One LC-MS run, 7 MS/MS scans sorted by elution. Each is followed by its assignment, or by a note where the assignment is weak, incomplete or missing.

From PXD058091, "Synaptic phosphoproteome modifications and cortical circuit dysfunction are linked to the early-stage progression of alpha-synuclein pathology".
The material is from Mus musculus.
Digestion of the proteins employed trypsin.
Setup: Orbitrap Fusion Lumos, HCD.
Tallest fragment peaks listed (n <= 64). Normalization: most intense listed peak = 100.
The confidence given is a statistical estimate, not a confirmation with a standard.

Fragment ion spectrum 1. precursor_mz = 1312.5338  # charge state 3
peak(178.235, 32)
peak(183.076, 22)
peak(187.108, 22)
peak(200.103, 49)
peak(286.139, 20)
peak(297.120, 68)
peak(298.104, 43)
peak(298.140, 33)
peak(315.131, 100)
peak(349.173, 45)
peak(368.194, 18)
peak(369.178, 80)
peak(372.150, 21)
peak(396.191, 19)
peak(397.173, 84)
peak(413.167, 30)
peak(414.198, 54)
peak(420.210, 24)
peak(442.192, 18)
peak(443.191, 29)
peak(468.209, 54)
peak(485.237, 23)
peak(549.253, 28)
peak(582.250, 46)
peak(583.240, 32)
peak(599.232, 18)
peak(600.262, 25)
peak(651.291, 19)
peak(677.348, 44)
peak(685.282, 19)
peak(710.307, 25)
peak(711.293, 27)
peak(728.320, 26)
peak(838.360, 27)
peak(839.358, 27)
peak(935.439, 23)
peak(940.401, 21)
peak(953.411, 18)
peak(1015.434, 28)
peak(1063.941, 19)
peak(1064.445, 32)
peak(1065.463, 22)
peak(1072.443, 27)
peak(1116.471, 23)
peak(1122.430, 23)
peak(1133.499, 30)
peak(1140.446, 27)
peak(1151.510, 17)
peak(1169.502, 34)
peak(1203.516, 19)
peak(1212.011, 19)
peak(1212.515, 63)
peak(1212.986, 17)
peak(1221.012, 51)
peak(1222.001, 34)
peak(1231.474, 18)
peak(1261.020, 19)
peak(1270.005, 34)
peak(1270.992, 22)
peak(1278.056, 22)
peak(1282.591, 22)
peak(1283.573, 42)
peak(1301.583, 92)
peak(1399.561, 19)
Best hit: QADVADQQTTELPAENGETENQS[+79.9663]PAS[+79.9663]EEEKEAKSD (prob. 85%); alternatively QADVADQQTTELPAENGET[+79.9663]ENQSPAS[+79.9663]EEEKEAKSD (prob. 5%)
Explained intensity: 63%; Residues the ladder does not order: Q1-A2, Q8-S23, P24-A25, S26-E27, K33-D35
Fragment assignments, assuming the first: 315.131 b3, 1301.583 y12-H3PO4, 397.173 b4-NH3, 297.120 b3-H2O, 468.209 b5-NH3, 414.198 b4, 200.103 b2, 582.250 b6-H2O, 349.173 y3, 677.348 y6, 298.104 b3-NH3, 1283.573 b12-NH3, 1169.502 b11-H2O, 298.140 int. PAE, 583.240 b6-NH3, 1133.499 y10-H3PO4, 443.191 int. ADQQ, 549.253 y5, 711.293 b7-NH3, 839.358 b8-NH3, 838.360 b8-H2O, 728.320 b7, 600.262 b6, 710.307 b7-H2O, 420.210 y4, 485.237 b5, 935.439 y8, 183.076 b2-NH3, 1282.591 b12-H2O, 940.401 b9-NH3, 372.150 int. DQQ, 286.139 int. ADV, 1399.561 y12, 396.191 b4-H2O, 651.291 y12-H3PO4++, 1231.474 y10

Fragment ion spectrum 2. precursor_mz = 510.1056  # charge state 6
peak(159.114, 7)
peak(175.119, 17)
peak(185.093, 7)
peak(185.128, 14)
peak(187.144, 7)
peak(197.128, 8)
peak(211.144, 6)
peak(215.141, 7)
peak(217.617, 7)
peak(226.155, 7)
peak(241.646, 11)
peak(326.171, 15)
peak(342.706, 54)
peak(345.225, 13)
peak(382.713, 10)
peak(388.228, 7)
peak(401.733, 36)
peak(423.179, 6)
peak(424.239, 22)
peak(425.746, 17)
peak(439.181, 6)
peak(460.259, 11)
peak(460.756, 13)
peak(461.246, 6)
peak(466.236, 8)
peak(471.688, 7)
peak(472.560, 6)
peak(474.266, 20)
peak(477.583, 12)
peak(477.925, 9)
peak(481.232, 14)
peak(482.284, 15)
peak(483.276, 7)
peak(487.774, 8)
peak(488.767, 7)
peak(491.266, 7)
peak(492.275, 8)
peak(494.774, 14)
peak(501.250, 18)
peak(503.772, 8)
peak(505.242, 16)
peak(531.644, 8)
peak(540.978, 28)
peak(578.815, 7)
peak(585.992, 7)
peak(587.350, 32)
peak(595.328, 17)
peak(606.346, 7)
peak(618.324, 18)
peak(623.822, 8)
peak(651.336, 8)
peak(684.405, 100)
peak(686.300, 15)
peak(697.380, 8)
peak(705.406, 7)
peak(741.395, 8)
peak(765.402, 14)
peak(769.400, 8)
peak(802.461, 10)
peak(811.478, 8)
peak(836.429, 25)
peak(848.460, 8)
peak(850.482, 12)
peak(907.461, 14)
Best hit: RAHSAQIAKPIRPGHY[+79.9663]PASSPTAVHAVR (prob. 45%); alternatively RAHSAQIAKPIRPGHYPASS[+79.9663]PTAVHAVR (prob. 40%)
Fragment assignments, assuming the first: 587.350 b11++, 540.978 b15+++, 425.746 y8++, 175.119 y1, 482.284 y4, 326.171 b6++, 345.225 y3, 460.756 y9-NH3++, 850.482 y8, 241.646 y4++, 460.259 y9-H2O++, 382.713 b7++, 802.461 b15-NH3++, 651.336 b6, 503.772 y10-H2O++, 705.406 b13-NH3++, 217.617 b4-H2O++

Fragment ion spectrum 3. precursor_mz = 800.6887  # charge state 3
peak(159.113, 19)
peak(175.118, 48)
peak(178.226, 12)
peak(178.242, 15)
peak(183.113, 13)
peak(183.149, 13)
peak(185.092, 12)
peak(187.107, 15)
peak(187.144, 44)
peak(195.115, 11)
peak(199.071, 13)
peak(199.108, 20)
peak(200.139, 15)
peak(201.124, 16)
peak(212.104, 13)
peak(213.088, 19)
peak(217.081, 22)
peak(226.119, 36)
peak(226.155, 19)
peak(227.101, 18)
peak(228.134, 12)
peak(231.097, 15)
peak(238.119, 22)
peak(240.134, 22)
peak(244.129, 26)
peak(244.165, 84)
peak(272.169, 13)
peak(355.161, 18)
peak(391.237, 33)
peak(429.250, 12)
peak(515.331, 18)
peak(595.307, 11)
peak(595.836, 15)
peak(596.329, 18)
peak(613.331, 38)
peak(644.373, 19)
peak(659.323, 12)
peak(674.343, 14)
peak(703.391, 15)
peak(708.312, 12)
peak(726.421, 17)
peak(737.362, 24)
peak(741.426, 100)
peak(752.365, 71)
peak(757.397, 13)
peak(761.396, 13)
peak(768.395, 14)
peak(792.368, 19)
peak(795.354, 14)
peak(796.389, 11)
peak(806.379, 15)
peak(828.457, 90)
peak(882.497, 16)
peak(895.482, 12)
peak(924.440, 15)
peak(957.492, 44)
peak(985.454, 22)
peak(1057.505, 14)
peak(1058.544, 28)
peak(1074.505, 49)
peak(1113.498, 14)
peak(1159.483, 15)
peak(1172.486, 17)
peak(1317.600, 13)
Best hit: TLKESDS[+79.9663]AEGDETESPEQLVR (prob. 55%); alternatively T[+79.9663]LKESDSAEGDETESPEQLVR (prob. 15%); alternatively TLKES[+79.9663]DSAEGDETESPEQLVR (prob. 15%)
Fragment assignments, assuming the first: 741.426 y6, 828.457 y7, 175.118 y1, 957.492 y8, 187.144 a2, 1058.544 y9, 644.373 y5, 515.331 y4, 355.161 int. PEQ, 674.343 b6

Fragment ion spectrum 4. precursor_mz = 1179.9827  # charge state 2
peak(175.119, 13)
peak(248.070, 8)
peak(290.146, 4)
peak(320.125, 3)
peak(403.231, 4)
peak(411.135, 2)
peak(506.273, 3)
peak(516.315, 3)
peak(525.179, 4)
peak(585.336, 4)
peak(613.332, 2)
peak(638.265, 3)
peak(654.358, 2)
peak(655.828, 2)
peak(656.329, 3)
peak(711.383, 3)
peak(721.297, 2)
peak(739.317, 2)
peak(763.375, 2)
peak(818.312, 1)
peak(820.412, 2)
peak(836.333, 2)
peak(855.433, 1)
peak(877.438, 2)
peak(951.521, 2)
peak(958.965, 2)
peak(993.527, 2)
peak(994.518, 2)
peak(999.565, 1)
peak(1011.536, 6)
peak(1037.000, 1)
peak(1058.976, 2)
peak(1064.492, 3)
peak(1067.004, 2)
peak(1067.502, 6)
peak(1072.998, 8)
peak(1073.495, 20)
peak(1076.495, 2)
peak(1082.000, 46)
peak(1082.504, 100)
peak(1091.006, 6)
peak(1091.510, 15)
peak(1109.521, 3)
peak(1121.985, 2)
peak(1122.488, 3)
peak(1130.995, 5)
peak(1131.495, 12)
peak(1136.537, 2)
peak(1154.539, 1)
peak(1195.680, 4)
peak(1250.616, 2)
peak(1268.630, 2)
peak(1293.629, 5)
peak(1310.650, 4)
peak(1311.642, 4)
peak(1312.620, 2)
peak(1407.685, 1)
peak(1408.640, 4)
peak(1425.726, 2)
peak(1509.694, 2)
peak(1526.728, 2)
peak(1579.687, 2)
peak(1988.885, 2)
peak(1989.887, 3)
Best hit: SC[+57.0215]YNLTNPSDSGRGS[+79.9663]S[+79.9663]LLDR (prob. 30%); alternatively SC[+57.0215]YNLTNPSDS[+79.9663]GRGSS[+79.9663]LLDR (prob. 25%); alternatively SC[+57.0215]YNLTNPS[+79.9663]DSGRGSS[+79.9663]LLDR (prob. 20%); alternatively SC[+57.0215]YNLTNPSDS[+79.9663]GRGS[+79.9663]SLLDR (prob. 10%)
Fragment assignments, assuming the first: 175.119 y1, 1131.495 precursor-H3PO4++ iso1, 248.070 b2, 1130.995 precursor-H3PO4++, 1408.640 y13-H3PO4, 525.179 b4, 403.231 y3, 585.336 y5-H3PO4, 290.146 y2, 516.315 y4, 1109.521 y10-H3PO4, 638.265 b5, 411.135 b3, 836.333 b7-NH3, 721.297 b6-H2O, 739.317 b6

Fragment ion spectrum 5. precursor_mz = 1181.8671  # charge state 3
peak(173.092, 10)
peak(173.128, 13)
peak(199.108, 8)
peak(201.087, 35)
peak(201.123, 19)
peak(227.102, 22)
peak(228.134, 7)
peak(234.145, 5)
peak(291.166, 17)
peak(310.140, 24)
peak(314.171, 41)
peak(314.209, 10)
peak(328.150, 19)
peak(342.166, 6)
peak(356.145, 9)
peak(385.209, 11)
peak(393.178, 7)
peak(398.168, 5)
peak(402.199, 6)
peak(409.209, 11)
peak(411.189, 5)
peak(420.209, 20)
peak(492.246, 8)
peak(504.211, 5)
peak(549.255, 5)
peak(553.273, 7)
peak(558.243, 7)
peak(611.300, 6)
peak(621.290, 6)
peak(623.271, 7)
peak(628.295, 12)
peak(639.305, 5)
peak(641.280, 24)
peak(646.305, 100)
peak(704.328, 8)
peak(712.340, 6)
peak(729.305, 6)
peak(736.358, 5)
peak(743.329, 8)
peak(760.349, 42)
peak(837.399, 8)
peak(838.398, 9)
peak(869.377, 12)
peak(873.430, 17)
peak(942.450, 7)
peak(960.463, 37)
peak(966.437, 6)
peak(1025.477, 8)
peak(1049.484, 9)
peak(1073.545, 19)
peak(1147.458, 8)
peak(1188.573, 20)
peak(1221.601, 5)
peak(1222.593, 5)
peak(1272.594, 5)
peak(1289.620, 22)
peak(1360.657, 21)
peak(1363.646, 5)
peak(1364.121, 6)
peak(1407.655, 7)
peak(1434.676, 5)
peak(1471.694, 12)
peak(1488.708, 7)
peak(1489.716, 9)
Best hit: AELAPETTET[+79.9663]PVET[+79.9663]PETVQATDLSLNPEEGSK (prob. 50%); alternatively AELAPETT[+79.9663]ETPVET[+79.9663]PETVQATDLSLNPEEGSK (prob. 20%); alternatively AELAPET[+79.9663]TETPVET[+79.9663]PETVQATDLSLNPEEGSK (prob. 5%)
Fragment assignments, assuming the first: 646.305 y6, 760.349 y7, 314.171 b3, 960.463 y9, 201.087 b2, 310.140 int. PET-H2O, 227.102 int. PE, 1289.620 y12, 1360.657 y13, 420.209 y4, 1188.573 y11, 1073.545 y10, 201.123 int. TV, 328.150 int. PET, 873.430 y8, 291.166 y3, 173.128 int. TV-CO, 1471.694 y14-NH3, 628.295 y6-H2O, 385.209 b4, 173.092 a2, 314.209 int. LSL, 1489.716 y14 iso1, 356.145 int. PEE, 199.108 int. PE-CO, 1025.477 b10-H3PO4, 1488.708 y14, 228.134 int. VQ, 558.243 int. PETTE, 402.199 y4-H2O, 611.300 b6, 1222.593 b12-H3PO4 iso1, 549.255 y5, 1221.601 b12-H3PO4, 234.145 y2, 1272.594 y12-NH3

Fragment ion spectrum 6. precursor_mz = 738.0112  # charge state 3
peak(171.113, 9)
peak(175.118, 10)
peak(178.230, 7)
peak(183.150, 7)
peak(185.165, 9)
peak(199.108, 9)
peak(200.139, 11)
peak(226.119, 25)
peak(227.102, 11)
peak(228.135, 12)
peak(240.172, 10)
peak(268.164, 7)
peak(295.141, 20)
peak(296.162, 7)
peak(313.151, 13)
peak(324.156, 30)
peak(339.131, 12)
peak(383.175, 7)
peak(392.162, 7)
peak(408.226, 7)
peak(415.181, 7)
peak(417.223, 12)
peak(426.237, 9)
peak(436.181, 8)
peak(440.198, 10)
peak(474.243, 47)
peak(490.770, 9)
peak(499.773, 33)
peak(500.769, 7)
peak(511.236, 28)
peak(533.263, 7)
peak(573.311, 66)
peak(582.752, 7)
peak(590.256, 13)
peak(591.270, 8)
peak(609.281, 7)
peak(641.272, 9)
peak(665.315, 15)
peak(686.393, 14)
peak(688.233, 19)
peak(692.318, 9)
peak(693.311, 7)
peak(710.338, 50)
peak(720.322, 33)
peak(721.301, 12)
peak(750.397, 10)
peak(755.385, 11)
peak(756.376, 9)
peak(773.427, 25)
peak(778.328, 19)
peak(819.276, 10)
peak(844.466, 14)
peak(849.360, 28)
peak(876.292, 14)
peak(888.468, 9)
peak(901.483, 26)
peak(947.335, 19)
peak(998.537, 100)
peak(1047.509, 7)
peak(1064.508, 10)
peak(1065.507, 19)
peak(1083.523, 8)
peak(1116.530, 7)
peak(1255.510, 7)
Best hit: [-17.0265]-QSGT[+79.9663]PPGMGAPGIPGASIVGGAGGR (prob. 80%); alternatively [-17.0265]-QS[+79.9663]GTPPGMGAPGIPGASIVGGAGGR (prob. 15%)
Fragment assignments, assuming the first: 998.537 y12, 573.311 y7, 474.243 y6, 499.773 y12++, 511.236 int. PPGMGA, 849.360 b10-H3PO4, 901.483 y11, 226.119 int. GAP, 773.427 y9, 688.233 b7, 947.335 b10, 778.328 b9-H3PO4, 844.466 y10, 876.292 b9, 686.393 y8, 313.151 int. PGAS, 590.256 b7-H3PO4, 339.131 b4-H3PO4, 417.223 y5, 721.301 b8-H3PO4, 819.276 b8, 440.198 int. PPGMG, 175.118 y1, 490.770 y12-H2O++, 426.237 int. PGASI, 888.468 y21++, 171.113 int. GI, 436.181 b5-H3PO4, 1116.530 b13-H3PO4, 383.175 int. PPGM, 268.164 int. PGI

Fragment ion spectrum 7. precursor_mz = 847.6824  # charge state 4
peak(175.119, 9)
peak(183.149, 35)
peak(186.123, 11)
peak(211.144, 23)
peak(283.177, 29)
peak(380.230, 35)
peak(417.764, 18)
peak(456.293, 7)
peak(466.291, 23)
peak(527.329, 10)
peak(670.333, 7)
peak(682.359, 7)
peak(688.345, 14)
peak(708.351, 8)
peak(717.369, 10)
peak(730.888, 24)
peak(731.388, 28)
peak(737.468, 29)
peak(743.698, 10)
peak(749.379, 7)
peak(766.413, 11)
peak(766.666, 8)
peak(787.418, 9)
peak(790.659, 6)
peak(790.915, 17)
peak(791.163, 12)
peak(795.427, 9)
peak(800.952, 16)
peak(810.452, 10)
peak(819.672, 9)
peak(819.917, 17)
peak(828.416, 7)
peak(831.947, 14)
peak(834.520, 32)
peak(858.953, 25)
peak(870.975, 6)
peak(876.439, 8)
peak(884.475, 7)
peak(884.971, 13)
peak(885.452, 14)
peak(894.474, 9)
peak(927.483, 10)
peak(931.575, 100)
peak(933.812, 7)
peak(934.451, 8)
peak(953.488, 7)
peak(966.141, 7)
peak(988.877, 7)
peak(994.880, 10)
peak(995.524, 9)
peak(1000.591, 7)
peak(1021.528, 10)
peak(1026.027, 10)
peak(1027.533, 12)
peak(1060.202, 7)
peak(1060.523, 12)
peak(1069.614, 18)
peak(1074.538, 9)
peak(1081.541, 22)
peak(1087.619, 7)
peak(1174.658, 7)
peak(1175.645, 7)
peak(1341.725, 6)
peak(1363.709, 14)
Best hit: LPPGKPGVGDVSRPFS[+79.9663]PPIHSSS[+79.9663]PPPIAPLAR (prob. 65%); alternatively LPPGKPGVGDVS[+79.9663]RPFSPPIHSSS[+79.9663]PPPIAPLAR (prob. 15%)
Fragment assignments, assuming the first: 931.575 y9, 380.230 int. PPGK, 183.149 a2, 834.520 y8, 737.468 y7, 283.177 int. PGK, 858.953 y16++, 466.291 y9++, 211.144 b2, 1081.541 y10-NH3, 417.764 y8++, 884.971 b18-H3PO4++ iso1, 186.123 int. GK, 527.329 y5, 175.119 y1, 876.439 b17-NH3++, 884.475 b18-H3PO4++, 456.293 y4, 1000.591 y10-H3PO4, 1087.619 y11-H3PO4, 1174.658 y12-H3PO4